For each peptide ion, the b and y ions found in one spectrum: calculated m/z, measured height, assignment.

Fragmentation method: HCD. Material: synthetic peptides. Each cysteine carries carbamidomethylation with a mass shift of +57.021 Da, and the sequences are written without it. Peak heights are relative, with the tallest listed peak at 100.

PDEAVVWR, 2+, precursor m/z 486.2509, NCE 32
picco 175.119 int. 46 "y1+"
picco 213.087 int. 76 "b2+"
picco 342.130 int. 34 "b3+"
picco 361.198 int. 24 "y2+"
picco 380.211 int. 1 "y6++"
picco 413.167 int. 15 "b4+"
picco 460.267 int. 29 "y3+"
picco 512.235 int. 8 "b5+"
picco 559.335 int. 33 "y4+"
picco 630.372 int. 53 "y5+"
picco 759.415 int. 69 "y6+"
picco 797.383 int. 1 "b7+"
picco 874.442 int. 100 "y7+"

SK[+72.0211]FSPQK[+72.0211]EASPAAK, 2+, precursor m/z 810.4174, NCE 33
picco 147.113 int. 72 "y1+"
picco 288.155 int. 100 "b2+"
picco 386.240 int. 36 "y4+"
picco 435.224 int. 44 "b3+"
picco 673.352 int. 18 "y7+"
picco 747.367 int. 66 "b6+"
picco 873.468 int. 22 "y8+"
picco 1098.579 int. 71 "y10+"
picco 1185.611 int. 35 "y11+"
picco 1332.679 int. 22 "y12+"

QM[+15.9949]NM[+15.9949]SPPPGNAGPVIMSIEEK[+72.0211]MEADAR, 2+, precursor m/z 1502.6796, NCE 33
picco 175.119 int. 14 "y1+"
picco 246.156 int. 71 "y2+"
picco 361.183 int. 15 "y3+"
picco 432.220 int. 22 "y4+"
picco 561.263 int. 14 "y5+"
picco 692.303 int. 22 "y6+"
picco 1094.025 int. 23 "y20++"
picco 1142.551 int. 62 "y21++"
picco 1150.505 int. 28 "y9+"
picco 1191.077 int. 100 "y22++"
picco 1350.621 int. 25 "y11+"
picco 1481.661 int. 19 "y12+"

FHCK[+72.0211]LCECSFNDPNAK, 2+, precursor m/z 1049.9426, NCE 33
picco 147.113 int. 9 "y1+"
picco 218.150 int. 9 "y2+"
picco 285.135 int. 63 "b2+"
picco 429.246 int. 100 "y4+"

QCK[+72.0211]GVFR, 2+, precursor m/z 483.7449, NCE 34
picco 175.119 int. 38 "y1+"
picco 322.187 int. 32 "y2+"
picco 339.700 int. 8 "y5++"
picco 421.256 int. 11 "y3+"
picco 478.277 int. 100 "y4+"
picco 546.234 int. 1 "b4+"
picco 678.393 int. 54 "y5+"

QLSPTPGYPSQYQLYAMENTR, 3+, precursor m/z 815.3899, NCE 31
picco 175.119 int. 89 "y1+"
picco 242.150 int. 29 "b2+"
picco 276.167 int. 7 "y2+"
picco 329.182 int. 24 "b3+"
picco 390.210 int. 19 "y3+"
picco 426.235 int. 1 "b4+"
picco 442.700 int. 3 "y7++"
picco 519.252 int. 20 "y4+"
picco 527.282 int. 19 "b5+"
picco 644.803 int. 1 "y10++"
picco 650.293 int. 40 "y5+"
picco 681.357 int. 2 "b7+"
picco 721.330 int. 79 "y6+"
picco 800.875 int. 16 "y13++"
picco 844.420 int. 55 "b8+"
picco 884.393 int. 100 "y7+"
picco 910.917 int. 1 "y15++"
picco 941.473 int. 3 "b9+"
picco 959.444 int. 1 "y16++"
picco 997.477 int. 45 "y8+"
picco 1028.505 int. 3 "b10+"
picco 1058.494 int. 4 "y18++"
picco 1125.536 int. 39 "y9+"
picco 1156.563 int. 14 "b11+"
picco 1288.599 int. 17 "y10+"
picco 1319.627 int. 3 "b12+"
picco 1416.658 int. 2 "y11+"
picco 1447.685 int. 1 "b13+"
picco 1503.690 int. 6 "y12+"
picco 1600.742 int. 14 "y13+"

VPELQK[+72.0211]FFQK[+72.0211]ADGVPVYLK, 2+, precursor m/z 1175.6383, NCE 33
picco 147.113 int. 19 "y1+"
picco 197.128 int. 34 "b2+"
picco 260.197 int. 9 "y2+"
picco 326.171 int. 21 "b3+"
picco 423.260 int. 33 "y3+"
picco 439.255 int. 8 "b4+"
picco 567.314 int. 19 "b5+"
picco 619.381 int. 100 "y5+"
picco 695.374 int. 5 "b10++"
picco 767.430 int. 18 "b6+"
picco 775.471 int. 13 "y7+"
picco 890.498 int. 7 "y8+"
picco 914.498 int. 10 "b7+"
picco 961.535 int. 11 "y9+"
picco 1061.567 int. 5 "b8+"
picco 1161.651 int. 10 "y10+"
picco 1189.625 int. 8 "b9+"
picco 1389.741 int. 23 "b10+"
picco 1436.778 int. 13 "y12+"
picco 1583.847 int. 13 "y13+"
picco 1783.963 int. 6 "y14+"